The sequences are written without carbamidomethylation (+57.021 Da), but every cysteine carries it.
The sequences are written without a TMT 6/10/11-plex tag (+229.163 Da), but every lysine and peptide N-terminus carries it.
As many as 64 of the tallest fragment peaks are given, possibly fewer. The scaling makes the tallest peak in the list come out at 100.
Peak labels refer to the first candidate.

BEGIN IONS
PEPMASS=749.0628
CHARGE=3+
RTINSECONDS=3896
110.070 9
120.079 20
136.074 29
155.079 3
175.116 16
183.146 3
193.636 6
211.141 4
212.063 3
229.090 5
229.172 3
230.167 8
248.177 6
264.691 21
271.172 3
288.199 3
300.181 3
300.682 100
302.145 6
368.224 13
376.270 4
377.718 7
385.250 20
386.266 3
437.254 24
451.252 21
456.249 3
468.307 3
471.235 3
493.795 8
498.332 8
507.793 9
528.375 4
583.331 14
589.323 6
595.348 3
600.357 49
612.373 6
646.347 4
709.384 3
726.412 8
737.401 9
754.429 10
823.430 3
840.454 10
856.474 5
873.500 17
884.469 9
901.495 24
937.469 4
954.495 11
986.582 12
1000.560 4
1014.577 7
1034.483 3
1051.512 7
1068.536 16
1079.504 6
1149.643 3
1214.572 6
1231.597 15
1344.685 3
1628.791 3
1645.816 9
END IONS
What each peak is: 175.116 is y1, 288.199 is y2, 385.250 is y3, 498.332 is y4, 612.373 is y5, 726.412 is y6, 840.454 is y7, 954.495 is y8, 1068.536 is y9, 1231.597 is y10, 1344.685 is y11, 1645.816 is y14, 386.266 is b1, 193.636 is b1^2, 600.357 is b3, 300.682 is b3^2, 754.429 is b5, 377.718 is b5^2, 901.495 is b6, 451.252 is b6^2, 1014.577 is b7, 507.793 is b7^2, 589.323 is b8^2, 646.347 is b9^2, 271.172 is y2-NH3, 368.224 is y3-NH3, 595.348 is y5-NH3, 709.384 is y6-NH3, 823.430 is y7-NH3, 937.469 is y8-NH3, 1051.512 is y9-NH3, 1214.572 is y10-NH3, 1628.791 is y14-NH3, 468.307 is b2-NH3, 583.331 is b3-NH3, 737.401 is b5-NH3, 884.469 is b6-NH3, 873.500 is a6, 986.582 is a7, 155.079 is int(PG), 183.146 is int(LP-CO), 211.141 is int(LP), 229.090 is int(NN), 302.145 is int(PGF), 120.079 is F immonium, 136.074 is Y immonium, 230.167 is cleaved tag
Possible sequences:
  RVDPGFIYNNNNNLPLR	99%
Calculated monoisotopic mass: 2244.1966 Da
Precursor mass error: -13.4 ppm
Intensity explained: 83%
Backbone bonds with an ion: 14 of 16
Protein's organism: Mus musculus
Order not fixed by the main ion series: V2-D3, P4-G5

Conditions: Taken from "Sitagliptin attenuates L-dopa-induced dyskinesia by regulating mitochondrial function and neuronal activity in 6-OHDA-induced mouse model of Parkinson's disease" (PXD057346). The specimen is from Mus musculus. Sample conditions: run type: fraction series; material: striatum; mixed conditions: vehicle + L-dopa and sitagliptin + L-dopa; fraction: fraction 11. Enzyme: trypsin. Fragment spectra were generated by HCD and measured on Orbitrap Exploris 240.